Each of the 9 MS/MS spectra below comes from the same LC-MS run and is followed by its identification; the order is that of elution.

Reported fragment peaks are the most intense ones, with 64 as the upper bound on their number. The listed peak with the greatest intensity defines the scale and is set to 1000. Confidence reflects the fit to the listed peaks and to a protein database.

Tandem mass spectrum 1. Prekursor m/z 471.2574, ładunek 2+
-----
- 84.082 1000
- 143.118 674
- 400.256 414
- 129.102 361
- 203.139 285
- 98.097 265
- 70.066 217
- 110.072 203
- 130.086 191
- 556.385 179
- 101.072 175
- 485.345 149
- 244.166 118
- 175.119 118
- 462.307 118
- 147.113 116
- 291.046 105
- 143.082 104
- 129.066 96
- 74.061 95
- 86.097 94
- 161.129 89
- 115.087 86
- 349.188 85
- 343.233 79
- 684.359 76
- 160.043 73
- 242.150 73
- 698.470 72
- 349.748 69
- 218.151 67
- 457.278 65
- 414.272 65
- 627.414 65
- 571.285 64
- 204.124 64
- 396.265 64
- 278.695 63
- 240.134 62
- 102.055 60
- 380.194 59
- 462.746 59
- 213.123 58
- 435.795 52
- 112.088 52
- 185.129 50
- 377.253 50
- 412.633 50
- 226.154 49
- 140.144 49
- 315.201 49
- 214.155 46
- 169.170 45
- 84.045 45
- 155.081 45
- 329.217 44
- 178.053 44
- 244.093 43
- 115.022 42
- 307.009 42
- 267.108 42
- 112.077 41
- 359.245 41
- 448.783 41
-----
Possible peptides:
1. KEIHESAK | 0.90
Modifications: none
Error: +2.6 ppm
Protein: Biotin-dependent acyl-coenzyme A carboxylase alpha3 subunit (accA3, I7G6G9)
Protein's organism: Mycolicibacterium smegmatis
Order taken from the database: K1-E2, H4-S6
Fragment ions: [(84.045, "immonium E-H2O"), (84.082, "immonium K-NH3"), (86.097, "immonium L/I"), (102.055, "immonium E"), (110.072, "immonium H"), (129.102, "y1-H2O"), (130.086, "y1-NH3"), (147.113, "y1"), (218.151, "y2"), (240.134, "b2-H2O"), (343.233, "a3"), (462.746, "precursor-NH3^2+"), (571.285, "y5"), (684.359, "y6")]

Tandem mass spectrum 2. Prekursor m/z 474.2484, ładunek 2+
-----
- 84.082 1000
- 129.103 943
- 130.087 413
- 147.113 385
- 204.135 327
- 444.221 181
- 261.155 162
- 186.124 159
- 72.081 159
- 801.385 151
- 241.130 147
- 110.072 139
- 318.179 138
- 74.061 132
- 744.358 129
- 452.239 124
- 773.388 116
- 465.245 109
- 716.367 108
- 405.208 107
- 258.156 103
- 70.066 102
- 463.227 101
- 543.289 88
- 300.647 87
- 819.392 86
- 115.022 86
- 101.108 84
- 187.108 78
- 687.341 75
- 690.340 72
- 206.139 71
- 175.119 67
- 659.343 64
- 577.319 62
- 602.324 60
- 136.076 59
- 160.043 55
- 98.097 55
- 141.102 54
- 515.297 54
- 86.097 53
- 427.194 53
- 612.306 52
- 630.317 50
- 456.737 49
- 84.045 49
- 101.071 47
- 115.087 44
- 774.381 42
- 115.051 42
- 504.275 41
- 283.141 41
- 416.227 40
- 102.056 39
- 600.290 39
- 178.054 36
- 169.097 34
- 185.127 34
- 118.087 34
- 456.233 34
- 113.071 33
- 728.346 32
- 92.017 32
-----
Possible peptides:
1. TRGEVSGGGK | 0.99
Modifications: none
Error: -1.0 ppm
Protein: Large ribosomal subunit protein uL4 (rplD, A0QSD2)
Protein's organism: Mycolicibacterium smegmatis
Order taken from the database: T1-R2, G3-E4
Fragment ions: [(72.081, "immonium V"), (74.061, "a1"), (84.045, "immonium E-H2O"), (84.082, "immonium K-NH3"), (101.108, "immonium K"), (102.056, "immonium E"), (115.051, "internal GG"), (129.103, "y1-H2O"), (130.087, "y1-NH3"), (147.113, "y1"), (186.124, "y2-H2O"), (187.108, "y2-NH3"), (204.135, "y2"), (241.130, "b2-NH3"), (258.156, "b2"), (261.155, "y3"), (318.179, "y4"), (405.208, "y5"), (416.227, "a4"), (427.194, "b4-NH3"), (444.221, "b4"), (465.245, "precursor-H2O^2+"), (504.275, "y6"), (515.297, "a5"), (543.289, "b5"), (602.324, "a6"), (612.306, "b6-H2O"), (630.317, "b6"), (659.343, "a7"), (687.341, "b7"), (690.340, "y8"), (716.367, "a8"), (744.358, "b8"), (773.388, "a9"), (801.385, "b9")]

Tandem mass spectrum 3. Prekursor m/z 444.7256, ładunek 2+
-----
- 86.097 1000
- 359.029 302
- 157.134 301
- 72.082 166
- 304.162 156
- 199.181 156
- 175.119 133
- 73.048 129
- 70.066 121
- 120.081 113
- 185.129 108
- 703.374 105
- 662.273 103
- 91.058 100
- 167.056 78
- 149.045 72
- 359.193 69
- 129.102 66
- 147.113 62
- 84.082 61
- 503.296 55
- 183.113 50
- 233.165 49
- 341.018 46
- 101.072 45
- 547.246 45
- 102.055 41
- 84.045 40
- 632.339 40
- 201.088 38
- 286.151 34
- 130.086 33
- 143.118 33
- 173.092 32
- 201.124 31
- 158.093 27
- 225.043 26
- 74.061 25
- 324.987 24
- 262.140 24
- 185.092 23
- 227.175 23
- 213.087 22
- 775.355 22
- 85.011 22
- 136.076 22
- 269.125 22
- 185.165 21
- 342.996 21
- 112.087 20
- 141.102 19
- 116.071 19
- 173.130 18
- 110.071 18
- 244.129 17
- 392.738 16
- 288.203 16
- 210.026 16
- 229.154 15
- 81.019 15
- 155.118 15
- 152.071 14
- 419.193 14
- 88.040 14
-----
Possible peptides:
1. LLDQDER | 0.99
Modifications: none
Error: +2.0 ppm
Protein: Acyl CoA dehydrogenase (MSMEI_6506, I7GBF0)
Protein's organism: Mycolicibacterium smegmatis
Order taken from the database: none
Fragment ions: [(84.045, "immonium E-H2O"), (86.097, "immonium L/I"), (88.040, "immonium D"), (101.072, "immonium Q"), (102.055, "immonium E"), (112.087, "immonium R-NH3"), (158.093, "y1-NH3"), (175.119, "y1"), (199.181, "a2"), (227.175, "b2"), (286.151, "y2-H2O"), (304.162, "y2"), (419.193, "y3"), (547.246, "y4"), (662.273, "y5"), (775.355, "y6")]

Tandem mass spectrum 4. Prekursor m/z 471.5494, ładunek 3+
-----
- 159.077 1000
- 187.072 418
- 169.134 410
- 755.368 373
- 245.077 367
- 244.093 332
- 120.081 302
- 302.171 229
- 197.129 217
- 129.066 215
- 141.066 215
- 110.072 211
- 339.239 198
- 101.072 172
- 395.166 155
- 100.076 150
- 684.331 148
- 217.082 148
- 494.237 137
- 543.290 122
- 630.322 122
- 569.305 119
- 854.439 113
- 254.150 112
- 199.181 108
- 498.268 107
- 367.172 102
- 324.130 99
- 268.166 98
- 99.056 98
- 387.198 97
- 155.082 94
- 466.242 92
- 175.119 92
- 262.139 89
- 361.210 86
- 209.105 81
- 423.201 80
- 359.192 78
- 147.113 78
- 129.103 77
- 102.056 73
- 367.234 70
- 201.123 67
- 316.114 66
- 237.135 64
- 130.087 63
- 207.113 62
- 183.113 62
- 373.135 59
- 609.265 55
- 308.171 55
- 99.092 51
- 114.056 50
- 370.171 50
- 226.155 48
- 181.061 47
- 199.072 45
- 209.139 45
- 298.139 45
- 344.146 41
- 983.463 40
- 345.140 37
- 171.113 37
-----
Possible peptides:
1. DAGADEVADAHVDK | 0.99
Modifications: none
Error: +3.4 ppm
Protein: Extracellular solute-binding protein, family protein 5, putative (MSMEG_0643, A0QQ65)
Protein's organism: Mycolicibacterium smegmatis
Order taken from the database: D1-A2, A4-E6
Fragment ions: [(102.056, "immonium E"), (110.072, "immonium H"), (129.103, "y1-H2O"), (130.087, "y1-NH3"), (147.113, "y1"), (159.077, "a2"), (187.072, "b2"), (244.093, "b3"), (262.139, "y2"), (308.171, "internal AHV"), (316.114, "internal ADE"), (324.130, "internal DAH"), (344.146, "internal DEV"), (361.210, "y3"), (373.135, "internal GADE"), (395.166, "internal ADAH"), (423.201, "internal DAHV"), (498.268, "y4"), (569.305, "y5"), (684.331, "y6"), (755.368, "y7"), (854.439, "y8")]

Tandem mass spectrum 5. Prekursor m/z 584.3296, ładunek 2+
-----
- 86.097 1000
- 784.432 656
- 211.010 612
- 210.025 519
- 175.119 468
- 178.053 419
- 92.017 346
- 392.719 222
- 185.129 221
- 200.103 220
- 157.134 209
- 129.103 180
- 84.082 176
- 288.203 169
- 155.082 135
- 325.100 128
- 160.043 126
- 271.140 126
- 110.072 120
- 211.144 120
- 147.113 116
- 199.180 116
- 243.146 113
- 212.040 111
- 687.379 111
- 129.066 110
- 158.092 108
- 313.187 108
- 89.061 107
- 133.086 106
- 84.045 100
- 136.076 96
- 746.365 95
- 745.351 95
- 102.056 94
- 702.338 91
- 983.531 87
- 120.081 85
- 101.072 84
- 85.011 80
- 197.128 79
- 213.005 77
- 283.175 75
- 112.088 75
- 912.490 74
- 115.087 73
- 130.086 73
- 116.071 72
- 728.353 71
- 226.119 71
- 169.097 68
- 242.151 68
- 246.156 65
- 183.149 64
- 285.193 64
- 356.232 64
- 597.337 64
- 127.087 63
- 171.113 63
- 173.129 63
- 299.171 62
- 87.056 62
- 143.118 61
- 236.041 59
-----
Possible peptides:
1. LAAGAPGGTTPVR | 0.99
Modifications: none
Error: +3.3 ppm
Order taken from the database: L1-A2, G7-V12
Fragment ions: [(86.097, "immonium L/I"), (112.088, "immonium R-NH3"), (157.134, "a2"), (158.092, "y1-NH3"), (175.119, "y1"), (185.129, "b2"), (200.103, "internal AAG"), (226.119, "internal GAP"), (271.140, "internal AAGA"), (285.193, "a4"), (313.187, "b4"), (392.719, "y8^2+"), (687.379, "y7"), (784.432, "y8"), (912.490, "y10"), (983.531, "y11")]

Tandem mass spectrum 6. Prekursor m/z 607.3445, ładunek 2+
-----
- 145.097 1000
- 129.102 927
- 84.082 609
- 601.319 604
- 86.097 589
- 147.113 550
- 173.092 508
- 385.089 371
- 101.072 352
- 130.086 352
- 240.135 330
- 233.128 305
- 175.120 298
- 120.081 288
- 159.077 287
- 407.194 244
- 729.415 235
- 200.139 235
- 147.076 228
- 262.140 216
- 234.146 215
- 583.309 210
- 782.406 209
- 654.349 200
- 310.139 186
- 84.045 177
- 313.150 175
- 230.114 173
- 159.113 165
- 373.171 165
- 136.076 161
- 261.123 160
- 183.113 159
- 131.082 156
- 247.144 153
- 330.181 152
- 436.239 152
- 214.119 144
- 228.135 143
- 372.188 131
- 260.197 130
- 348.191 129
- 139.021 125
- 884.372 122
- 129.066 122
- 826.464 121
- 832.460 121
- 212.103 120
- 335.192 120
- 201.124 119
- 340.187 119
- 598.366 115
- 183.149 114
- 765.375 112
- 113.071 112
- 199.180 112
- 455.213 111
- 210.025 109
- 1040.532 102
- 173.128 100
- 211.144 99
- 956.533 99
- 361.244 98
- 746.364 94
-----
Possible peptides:
1. ASVNIKPLEDK | 0.99
Modifications: none
Error: +2.5 ppm
Protein: Co-chaperonin GroES (groES, A0QSS3)
Protein's organism: Mycolicibacterium smegmatis
Order taken from the database: A1-S2, P7-E9
Fragment ions: [(84.045, "immonium E-H2O"), (84.082, "immonium K-NH3"), (86.097, "immonium L/I"), (129.102, "y1-H2O"), (130.086, "y1-NH3"), (131.082, "a2"), (147.113, "y1"), (159.077, "b2"), (240.135, "b3-H2O"), (262.140, "y2"), (340.187, "internal PLE"), (372.188, "b4"), (373.171, "y3-H2O"), (455.213, "internal PLED"), (583.309, "y5-H2O"), (601.319, "y5"), (729.415, "y6"), (956.533, "y8")]
Another precursor seems to contribute: TAGTVQAFTTSK/2 at m/z 606.32, with b2 173.092, b3 230.114, y2 234.146, y3 335.192, y4 436.239, y6 654.349, y7 782.406

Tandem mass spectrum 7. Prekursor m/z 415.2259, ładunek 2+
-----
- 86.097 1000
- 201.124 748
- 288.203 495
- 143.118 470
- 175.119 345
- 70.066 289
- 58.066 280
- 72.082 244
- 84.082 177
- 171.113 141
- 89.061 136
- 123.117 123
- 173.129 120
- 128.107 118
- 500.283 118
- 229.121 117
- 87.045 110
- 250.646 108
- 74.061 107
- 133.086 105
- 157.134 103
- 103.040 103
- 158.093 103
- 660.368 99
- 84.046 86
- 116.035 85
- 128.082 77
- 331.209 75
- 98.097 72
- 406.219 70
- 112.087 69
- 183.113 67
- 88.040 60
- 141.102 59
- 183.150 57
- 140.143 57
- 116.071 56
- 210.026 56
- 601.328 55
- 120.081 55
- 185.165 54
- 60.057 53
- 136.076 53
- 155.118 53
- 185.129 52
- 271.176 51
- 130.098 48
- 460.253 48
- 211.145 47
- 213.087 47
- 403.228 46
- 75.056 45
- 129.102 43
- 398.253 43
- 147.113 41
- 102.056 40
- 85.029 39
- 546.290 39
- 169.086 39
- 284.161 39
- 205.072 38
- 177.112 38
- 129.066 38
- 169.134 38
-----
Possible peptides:
1. DLTPDLR | 0.99
Modifications: none
Error: +3.8 ppm
Protein: Penicillin-binding protein (MSMEI_6152, I7GAJ8)
Protein's organism: Mycolicibacterium smegmatis
Order taken from the database: D1-L2
Fragment ions: [(70.066, "immonium P"), (74.061, "immonium T"), (86.097, "immonium L/I"), (88.040, "a1"), (112.087, "immonium R-NH3"), (158.093, "y1-NH3"), (175.119, "y1"), (201.124, "a2"), (213.087, "internal PD"), (229.121, "b2"), (250.646, "y4^2+"), (271.176, "y2-NH3"), (288.203, "y2"), (403.228, "y3"), (406.219, "precursor-H2O^2+"), (500.283, "y4"), (601.328, "y5")]

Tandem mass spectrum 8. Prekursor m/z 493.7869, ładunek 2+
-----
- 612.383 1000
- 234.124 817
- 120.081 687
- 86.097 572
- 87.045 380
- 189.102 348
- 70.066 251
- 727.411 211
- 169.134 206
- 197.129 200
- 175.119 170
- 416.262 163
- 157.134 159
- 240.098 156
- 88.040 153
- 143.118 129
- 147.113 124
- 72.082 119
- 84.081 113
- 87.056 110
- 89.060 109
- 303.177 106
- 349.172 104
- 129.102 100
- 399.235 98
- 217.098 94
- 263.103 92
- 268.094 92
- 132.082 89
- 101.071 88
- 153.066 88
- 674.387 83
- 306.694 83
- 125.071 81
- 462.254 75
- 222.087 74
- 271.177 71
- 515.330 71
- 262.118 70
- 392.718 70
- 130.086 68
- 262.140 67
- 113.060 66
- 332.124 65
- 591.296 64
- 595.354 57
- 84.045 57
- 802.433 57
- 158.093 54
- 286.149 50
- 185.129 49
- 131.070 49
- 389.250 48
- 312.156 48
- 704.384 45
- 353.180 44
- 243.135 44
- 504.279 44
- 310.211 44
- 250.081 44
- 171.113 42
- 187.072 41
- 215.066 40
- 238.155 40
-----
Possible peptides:
1. ALQGLDLTR | 0.90
Modifications: none
Error: +3.6 ppm
Protein: Hydrogenase accessory protein HypB (MSMEI_2214, I7G7P8)
Protein's organism: Mycolicibacterium smegmatis
Order taken from the database: A1-L2, G4-L5, L7-T8
Fragment ions: [(84.045, "immonium Q-NH3"), (86.097, "immonium L/I"), (88.040, "immonium D"), (101.071, "immonium Q"), (157.134, "a2"), (158.093, "y1-NH3"), (175.119, "y1"), (185.129, "b2"), (353.180, "b4-NH3"), (389.250, "y3"), (392.718, "y7-H2O^2+"), (504.279, "y4"), (674.387, "y6"), (802.433, "y7")]

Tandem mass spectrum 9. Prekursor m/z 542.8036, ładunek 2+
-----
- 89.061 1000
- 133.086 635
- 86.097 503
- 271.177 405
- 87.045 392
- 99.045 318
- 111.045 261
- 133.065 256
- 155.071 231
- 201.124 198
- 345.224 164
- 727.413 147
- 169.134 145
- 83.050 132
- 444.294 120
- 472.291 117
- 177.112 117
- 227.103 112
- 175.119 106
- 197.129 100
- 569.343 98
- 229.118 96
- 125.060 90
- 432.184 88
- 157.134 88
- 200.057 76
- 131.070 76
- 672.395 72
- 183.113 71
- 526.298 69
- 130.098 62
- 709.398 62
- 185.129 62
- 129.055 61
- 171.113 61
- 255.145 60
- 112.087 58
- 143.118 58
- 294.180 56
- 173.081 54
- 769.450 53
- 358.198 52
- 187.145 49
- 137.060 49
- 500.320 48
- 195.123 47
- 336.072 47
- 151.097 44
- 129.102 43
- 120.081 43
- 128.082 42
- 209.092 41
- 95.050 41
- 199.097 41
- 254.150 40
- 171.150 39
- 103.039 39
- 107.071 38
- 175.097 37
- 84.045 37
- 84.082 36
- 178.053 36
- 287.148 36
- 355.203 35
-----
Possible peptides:
1. (ac)-TTIGTPLSPR | 0.90
Modifications: acetylation on the N-terminus
Error: +0.2 ppm
Protein: Formate-dependent phosphoribosylglycinamide formyltransferase (purT, A0R2Y2)
Protein's organism: Mycolicibacterium smegmatis
Order taken from the database: T1-I3, G4-T5, L7-P9
Fragment ions: [(86.097, "immonium L/I"), (112.087, "immonium R-NH3"), (175.119, "y1"), (227.103, "b2-H2O"), (255.145, "y2-NH3"), (355.203, "y7-H2O^2+"), (358.198, "b3"), (472.291, "y4"), (569.343, "y5"), (709.398, "y7-H2O"), (727.413, "y7")]

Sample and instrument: In terms of species, the sample is from Mycolicibacterium smegmatis MC2 155. Conditions of this sample: strain: MC2155; treatment: anti-FLAG co-immunoprecipitation. The protease used was trypsin. Measured on Q Exactive.